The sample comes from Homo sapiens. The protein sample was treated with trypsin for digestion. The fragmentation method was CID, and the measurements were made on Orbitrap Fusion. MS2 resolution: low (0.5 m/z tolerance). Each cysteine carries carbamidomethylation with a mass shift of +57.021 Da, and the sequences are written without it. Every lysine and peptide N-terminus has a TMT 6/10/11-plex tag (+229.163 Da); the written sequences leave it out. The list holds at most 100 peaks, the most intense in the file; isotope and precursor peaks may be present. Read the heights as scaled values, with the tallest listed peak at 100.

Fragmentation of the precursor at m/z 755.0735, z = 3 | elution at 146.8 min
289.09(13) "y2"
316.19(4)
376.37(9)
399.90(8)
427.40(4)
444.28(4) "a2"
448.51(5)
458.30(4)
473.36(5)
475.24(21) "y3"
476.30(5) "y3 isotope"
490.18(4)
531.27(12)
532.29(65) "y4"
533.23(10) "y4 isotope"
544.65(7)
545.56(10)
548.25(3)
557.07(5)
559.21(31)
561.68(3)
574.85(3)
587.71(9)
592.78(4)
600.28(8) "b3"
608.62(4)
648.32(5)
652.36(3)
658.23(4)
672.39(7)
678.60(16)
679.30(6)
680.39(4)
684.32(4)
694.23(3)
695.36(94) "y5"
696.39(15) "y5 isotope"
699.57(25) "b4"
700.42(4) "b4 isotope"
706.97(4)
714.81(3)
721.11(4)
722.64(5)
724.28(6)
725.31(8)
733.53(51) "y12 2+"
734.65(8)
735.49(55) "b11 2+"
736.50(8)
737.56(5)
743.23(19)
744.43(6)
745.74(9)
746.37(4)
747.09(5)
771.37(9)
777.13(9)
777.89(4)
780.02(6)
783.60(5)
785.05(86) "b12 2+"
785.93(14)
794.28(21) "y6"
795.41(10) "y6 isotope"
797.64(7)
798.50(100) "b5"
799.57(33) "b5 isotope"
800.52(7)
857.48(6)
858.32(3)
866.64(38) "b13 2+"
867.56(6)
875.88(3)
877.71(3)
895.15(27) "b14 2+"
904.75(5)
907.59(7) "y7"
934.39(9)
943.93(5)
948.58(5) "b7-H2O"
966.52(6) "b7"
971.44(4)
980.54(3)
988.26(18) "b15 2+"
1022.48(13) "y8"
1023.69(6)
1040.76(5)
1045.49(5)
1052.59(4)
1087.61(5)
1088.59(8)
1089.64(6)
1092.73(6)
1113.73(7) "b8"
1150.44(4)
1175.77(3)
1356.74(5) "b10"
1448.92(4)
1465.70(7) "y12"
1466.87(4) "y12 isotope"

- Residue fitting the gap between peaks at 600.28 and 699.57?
  The gap comes to 99.29. The residue that fits is valine (V), residue mass 99.07.

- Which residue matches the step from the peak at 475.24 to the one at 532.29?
  The residue matching the gap of 57.05 is glycine (G), residue mass 57.02.

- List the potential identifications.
  LEQVVPAFQDLVYGWNR
Reliability: very high

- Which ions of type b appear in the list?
  b3, b4, b5, b7, b8, b10, b11, b12, b13, b14 and b15.